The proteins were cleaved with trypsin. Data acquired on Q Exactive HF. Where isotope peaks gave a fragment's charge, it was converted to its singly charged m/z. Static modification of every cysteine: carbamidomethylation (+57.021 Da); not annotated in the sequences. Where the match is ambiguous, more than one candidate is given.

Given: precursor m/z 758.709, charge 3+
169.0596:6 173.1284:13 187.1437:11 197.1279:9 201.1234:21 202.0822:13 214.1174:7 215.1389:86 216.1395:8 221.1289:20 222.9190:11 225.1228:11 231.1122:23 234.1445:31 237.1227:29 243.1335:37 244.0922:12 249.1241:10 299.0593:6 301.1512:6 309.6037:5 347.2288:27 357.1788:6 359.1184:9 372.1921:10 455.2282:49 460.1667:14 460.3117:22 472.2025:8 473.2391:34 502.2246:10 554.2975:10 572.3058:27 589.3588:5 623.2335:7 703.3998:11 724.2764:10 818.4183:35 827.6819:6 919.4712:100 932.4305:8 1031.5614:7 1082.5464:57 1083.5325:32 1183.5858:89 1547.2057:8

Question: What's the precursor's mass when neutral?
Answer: Neutral mass: 2273.105 Da; formula: (m/z − 1.00728) × 3.

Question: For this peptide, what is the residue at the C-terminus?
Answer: K = lysine.

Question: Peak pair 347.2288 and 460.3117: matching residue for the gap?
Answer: The gap is 113.0829, which matches leucine or isoleucine (L/I), residue mass 113.0841.

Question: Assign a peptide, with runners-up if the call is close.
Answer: {"ELFTVNSSNVTYTDNEILSK": "99%"}

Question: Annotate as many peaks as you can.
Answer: {"y_2": 234.1445, "y_3": 347.2288, "y_4": 460.3117, "y_5": 589.3588, "y_6": 703.3998, "y_7": 818.4183, "y_8": 919.4712, "y_9": 1082.5464, "y_10": 1183.5858, "b_2": 243.1335, "b_2-H2O": 225.1228, "b_3-H2O": 372.1921, "b_4-H2O": 473.2391, "b_5-H2O": 572.3058, "a_2": 215.1389, "int(TV-CO)": 173.1284, "int(TV)": 201.1234, "int(NS)": 202.0822, "int(VN)": 214.1174, "int(FT-CO)": 221.1289, "int(FT-H2O)": 231.1122, "int(NE)": 244.0922, "int(FT)": 249.1241, "int(VNS)": 301.1512, "int(NEI)": 357.1788, "int(DNE)": 359.1184, "int(TDNE)": 460.1667, "int(DNEI)": 472.2025, "a_2 isotope": 216.1395}

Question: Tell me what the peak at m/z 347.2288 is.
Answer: Peak m/z 347.2288 -> y_3: the last 3 residues (LSK), charge 1+.

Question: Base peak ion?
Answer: For m/z 919.4712, the assignment is y_8: the last 8 residues (TDNEILSK), charge 1+.

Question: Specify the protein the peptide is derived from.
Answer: inositol-3-phosphate synthase (BJF96_g7041, A0AA45AJT6), residues 32 to 51; it is shared, with other genes numbering 1.